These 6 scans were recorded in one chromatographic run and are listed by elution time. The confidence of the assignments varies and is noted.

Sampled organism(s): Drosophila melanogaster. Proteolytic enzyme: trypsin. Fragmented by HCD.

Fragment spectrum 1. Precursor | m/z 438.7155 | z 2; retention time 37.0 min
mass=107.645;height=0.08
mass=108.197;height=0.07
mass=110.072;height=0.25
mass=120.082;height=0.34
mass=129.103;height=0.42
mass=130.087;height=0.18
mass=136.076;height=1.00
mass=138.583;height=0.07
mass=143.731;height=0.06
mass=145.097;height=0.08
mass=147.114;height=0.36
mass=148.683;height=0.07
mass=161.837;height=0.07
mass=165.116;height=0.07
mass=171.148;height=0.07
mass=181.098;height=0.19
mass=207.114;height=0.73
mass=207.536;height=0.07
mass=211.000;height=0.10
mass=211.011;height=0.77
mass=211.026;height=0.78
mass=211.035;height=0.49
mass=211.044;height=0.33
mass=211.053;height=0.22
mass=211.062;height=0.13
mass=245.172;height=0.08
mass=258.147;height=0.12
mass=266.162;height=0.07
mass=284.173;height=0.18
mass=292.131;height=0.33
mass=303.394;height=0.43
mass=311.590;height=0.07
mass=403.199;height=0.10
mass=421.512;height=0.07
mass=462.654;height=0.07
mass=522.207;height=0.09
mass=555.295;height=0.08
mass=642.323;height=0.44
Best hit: unidentified

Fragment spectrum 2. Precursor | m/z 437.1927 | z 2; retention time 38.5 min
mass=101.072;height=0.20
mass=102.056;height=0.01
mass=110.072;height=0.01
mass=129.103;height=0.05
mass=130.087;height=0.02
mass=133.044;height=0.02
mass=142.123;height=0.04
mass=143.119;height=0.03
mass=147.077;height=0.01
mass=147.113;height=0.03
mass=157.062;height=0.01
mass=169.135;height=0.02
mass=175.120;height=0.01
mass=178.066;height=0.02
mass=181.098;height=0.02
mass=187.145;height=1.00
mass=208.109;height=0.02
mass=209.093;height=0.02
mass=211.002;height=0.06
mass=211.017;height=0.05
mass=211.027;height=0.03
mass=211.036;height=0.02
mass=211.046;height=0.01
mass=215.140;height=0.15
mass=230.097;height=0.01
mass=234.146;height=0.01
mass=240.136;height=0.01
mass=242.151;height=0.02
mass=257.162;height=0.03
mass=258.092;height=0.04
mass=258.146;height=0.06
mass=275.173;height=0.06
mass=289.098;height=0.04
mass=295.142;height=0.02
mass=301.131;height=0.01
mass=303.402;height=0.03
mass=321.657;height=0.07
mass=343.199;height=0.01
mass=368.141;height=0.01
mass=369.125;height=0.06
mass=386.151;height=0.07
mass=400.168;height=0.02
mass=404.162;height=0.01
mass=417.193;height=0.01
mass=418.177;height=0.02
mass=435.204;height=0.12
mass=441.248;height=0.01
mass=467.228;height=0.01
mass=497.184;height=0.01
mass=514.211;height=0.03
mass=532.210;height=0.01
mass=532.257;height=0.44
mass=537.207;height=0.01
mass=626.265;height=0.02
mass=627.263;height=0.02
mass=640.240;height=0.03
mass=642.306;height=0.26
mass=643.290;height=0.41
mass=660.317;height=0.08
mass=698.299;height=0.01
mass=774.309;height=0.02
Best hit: no reliable match

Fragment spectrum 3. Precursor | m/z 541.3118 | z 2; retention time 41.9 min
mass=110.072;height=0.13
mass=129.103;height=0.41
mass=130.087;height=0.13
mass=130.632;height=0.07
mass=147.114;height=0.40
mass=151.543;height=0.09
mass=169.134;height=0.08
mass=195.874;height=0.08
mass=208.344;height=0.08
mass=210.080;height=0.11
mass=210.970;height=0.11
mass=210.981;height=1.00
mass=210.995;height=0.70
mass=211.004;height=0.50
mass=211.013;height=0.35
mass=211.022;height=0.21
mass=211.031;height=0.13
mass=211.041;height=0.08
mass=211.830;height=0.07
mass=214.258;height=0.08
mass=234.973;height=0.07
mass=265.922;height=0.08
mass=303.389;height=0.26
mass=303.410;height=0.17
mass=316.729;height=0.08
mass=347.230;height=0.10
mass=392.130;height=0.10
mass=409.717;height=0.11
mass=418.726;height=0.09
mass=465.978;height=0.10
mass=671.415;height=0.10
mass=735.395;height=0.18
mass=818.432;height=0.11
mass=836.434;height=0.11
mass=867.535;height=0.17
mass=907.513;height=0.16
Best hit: unidentified

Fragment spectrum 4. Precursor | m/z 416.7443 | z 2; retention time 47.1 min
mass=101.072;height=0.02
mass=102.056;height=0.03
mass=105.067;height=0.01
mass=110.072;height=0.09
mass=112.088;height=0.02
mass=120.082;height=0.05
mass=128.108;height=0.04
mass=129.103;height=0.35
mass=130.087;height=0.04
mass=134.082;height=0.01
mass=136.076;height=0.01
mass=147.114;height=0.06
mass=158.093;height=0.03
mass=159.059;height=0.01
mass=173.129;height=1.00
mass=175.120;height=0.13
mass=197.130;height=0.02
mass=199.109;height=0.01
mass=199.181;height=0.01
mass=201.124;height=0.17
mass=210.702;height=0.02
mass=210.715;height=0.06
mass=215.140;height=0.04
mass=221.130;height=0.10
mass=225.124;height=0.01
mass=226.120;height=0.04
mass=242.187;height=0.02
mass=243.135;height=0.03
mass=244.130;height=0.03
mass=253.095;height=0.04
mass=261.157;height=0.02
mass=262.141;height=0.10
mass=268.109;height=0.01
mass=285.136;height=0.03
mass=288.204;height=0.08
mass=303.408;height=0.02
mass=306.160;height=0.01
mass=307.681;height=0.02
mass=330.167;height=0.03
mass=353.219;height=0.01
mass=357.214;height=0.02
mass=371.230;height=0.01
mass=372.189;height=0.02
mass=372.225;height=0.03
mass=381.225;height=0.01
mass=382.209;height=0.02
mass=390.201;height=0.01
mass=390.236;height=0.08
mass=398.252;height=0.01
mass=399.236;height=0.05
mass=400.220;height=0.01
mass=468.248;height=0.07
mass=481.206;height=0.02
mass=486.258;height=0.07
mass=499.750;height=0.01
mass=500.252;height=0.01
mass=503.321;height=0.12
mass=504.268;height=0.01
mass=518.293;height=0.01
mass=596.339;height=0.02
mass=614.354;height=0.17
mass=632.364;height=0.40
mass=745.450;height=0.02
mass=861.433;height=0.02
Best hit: SIELKDK 95%
Theoretical neutral mass: 831.4702 Da
Organism: Drosophila melanogaster
Ions assigned: y1 +K (147.114), y2 +D (262.141), y3 +K (390.236), y4 +L (503.321), y5 +E (632.364), y6 +I (745.450), b2 +SI (201.124), b3 +E (330.167), y1-H2O (129.103), y1-NH3 (130.087), y2-H2O (244.130), y3-H2O (372.225), y5-H2O (614.354), y5-H2O^2 (307.681), a2 (173.129), internal-IE-CO (215.140), internal-IE-H2O (225.124), internal-LK (242.187), internal-IE (243.135), internal-ELK-H2O (353.219), internal-LKD (357.214), internal-ELK (371.230), internal-ELKD (486.258), Imm-E (102.056)

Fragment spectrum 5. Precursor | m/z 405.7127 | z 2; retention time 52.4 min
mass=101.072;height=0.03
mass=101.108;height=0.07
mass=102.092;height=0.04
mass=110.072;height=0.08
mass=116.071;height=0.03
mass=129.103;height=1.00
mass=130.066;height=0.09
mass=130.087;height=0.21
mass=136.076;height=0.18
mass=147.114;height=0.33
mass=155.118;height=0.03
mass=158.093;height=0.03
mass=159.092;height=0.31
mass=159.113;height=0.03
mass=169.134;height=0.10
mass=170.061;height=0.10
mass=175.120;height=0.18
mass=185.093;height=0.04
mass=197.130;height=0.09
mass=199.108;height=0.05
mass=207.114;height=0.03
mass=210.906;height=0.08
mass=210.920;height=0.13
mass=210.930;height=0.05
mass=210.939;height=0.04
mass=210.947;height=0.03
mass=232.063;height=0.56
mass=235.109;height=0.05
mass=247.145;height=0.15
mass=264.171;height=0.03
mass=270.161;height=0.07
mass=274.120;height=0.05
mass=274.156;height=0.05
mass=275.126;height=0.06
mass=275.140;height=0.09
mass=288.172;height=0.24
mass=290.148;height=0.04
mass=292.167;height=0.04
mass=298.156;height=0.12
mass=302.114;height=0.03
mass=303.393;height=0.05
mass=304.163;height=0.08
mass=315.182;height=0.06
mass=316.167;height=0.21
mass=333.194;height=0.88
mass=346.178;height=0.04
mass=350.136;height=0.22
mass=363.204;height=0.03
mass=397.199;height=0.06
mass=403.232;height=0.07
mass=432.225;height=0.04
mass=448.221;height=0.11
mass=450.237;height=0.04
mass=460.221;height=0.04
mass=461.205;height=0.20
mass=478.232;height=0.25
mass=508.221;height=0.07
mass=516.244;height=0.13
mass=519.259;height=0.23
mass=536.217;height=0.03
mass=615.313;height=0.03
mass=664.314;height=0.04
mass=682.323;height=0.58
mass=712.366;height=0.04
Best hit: no reliable match

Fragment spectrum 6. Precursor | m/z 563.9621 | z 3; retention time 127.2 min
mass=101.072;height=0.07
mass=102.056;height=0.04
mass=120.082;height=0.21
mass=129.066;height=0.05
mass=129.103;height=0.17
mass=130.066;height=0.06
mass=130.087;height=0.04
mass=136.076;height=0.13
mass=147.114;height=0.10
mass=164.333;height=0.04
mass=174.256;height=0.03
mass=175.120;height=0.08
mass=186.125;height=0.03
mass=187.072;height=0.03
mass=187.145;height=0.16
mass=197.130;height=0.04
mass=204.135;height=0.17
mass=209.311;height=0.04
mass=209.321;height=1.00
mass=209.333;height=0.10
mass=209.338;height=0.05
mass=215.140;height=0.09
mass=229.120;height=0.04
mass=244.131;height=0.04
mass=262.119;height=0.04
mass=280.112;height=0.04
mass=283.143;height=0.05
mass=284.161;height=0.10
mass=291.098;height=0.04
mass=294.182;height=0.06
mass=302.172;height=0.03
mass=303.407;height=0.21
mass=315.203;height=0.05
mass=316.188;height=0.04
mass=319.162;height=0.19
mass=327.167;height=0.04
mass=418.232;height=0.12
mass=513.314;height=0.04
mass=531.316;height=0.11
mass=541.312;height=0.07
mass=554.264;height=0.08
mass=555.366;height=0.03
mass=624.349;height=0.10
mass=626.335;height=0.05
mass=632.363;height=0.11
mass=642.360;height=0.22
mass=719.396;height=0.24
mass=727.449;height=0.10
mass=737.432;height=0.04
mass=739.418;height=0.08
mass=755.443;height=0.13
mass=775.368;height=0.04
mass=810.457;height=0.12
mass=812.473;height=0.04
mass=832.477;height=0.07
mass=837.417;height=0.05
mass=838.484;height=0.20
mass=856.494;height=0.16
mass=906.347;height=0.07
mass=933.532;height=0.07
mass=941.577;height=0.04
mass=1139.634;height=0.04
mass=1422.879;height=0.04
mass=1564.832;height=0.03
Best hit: no confident match
Some peaks fit a peptide that may have been co-isolated: LRDGVTLTLSTLVDGK/3 at m/z 563.33, with y1 (147.114), y2 (204.135), y3 (319.162), y4 (418.232), y5 (531.316), b5 (541.312), y6 (632.363), b6 (642.360), y7 (719.396), b7 (755.443), y8 (832.477), b8 (856.494)